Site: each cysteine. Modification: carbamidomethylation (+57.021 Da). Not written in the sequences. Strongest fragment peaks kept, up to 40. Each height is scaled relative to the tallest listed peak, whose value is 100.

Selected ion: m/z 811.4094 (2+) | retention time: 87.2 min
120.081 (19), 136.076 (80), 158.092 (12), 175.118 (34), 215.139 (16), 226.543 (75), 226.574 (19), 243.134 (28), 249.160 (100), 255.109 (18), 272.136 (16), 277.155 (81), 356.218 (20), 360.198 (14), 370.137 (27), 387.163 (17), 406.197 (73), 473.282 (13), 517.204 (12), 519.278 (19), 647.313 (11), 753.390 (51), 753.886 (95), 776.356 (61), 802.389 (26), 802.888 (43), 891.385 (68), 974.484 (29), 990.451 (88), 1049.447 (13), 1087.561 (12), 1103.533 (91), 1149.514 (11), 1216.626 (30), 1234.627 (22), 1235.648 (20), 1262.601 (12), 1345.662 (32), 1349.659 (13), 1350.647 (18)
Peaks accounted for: 175.118: y1 +R | 776.356: y6 | 891.385: y7 +D | 990.451: y8 +V | 1103.533: y9 +L | 1216.626: y10 +I | 1345.662: y11 +E | 277.155: b2 +YL | 406.197: b3 +E | 519.278: b4 +I | 158.092: y1-NH3 | 249.160: a2 | 802.888: precursor-NH3^2+ | 215.139: int(LE-CO) | 243.134: int(LE) | 356.218: int(LEI) | 136.076: imm. Y
Best candidate: YLEILVDTSSYYR
Confidence in the match: very high
Other candidates: n/a
Mass error: +0.4 ppm
Cleavages seen: 7 of 12
Source protein: GGDEF domain-containing protein (CBS1_02110, A0ABX5QQD4)
Species: Fervidobacterium changbaicum
Precursor neutral mass: 1620.804 Da

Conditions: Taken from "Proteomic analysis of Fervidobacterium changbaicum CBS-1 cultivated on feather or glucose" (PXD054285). organism=Fervidobacterium changbaicum. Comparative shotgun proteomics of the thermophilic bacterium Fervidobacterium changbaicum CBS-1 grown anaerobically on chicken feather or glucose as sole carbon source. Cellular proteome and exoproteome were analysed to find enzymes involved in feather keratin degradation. Bead-beating protein extraction, short SDS-PAGE migration, single band excision, cysteine alkylation, trypsin digestion; Exploris 480 data-dependent acquisition, label-free spectral counting. Sample conditions: strain: CBS-1; genome: CP026721. Peptides were generated by digestion with trypsin. Spectrometer: Orbitrap Exploris 480.